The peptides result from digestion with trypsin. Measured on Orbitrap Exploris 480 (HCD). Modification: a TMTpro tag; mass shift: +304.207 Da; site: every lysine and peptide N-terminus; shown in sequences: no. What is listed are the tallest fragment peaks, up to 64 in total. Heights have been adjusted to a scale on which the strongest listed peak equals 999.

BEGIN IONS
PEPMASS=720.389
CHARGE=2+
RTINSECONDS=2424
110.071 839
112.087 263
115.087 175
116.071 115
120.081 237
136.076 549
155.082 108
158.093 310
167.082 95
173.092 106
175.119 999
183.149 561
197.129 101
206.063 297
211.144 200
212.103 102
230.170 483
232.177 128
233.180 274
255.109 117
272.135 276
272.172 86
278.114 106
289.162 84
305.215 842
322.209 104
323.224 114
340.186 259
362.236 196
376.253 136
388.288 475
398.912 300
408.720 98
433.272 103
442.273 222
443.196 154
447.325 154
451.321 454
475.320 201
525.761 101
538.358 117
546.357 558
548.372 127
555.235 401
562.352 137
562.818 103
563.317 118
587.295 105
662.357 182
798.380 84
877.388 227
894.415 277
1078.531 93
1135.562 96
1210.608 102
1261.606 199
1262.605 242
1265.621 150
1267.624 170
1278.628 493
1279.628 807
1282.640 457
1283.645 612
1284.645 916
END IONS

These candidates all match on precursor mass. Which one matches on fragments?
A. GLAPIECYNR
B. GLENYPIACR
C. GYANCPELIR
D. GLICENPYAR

Best fit: A

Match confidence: 0.99
What each peak is: 175.12 (y1); 289.16 (y2); 555.24 (y4); 894.42 (y7); 1078.53 (y9); 362.24 (b1); 475.32 (b2); 546.36 (b3); 158.09 (y1-NH3); 272.14 (y2-NH3); 877.39 (y7-NH3); 447.33 (a2); 340.19 (internal PIE); 443.20 (internal PIEC); 112.09 (immonium R-NH3); 136.08 (immonium Y); 305.22 (intact tag)